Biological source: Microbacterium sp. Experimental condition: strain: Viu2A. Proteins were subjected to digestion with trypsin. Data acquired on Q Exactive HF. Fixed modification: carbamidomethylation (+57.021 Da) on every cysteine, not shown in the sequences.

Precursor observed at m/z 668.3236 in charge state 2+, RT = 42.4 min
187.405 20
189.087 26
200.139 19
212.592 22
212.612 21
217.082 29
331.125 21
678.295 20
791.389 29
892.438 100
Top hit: SENLTIDDTATR
Assignment confidence: 0.90
Modifications: none
Theoretical neutral mass: 1334.6314 Da
Mass error: +0.9 ppm
Explained intensity: 67%
Bond coverage: 4 of 11
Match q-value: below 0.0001
Observed mass: 1334.633 Da
Residues the ladder does not order: S1-E2, I6-R12
Ions assigned: 189.087 = a(2), 217.082 = b(2), 331.125 = b(3), 791.389 = y(7), 892.438 = y(8)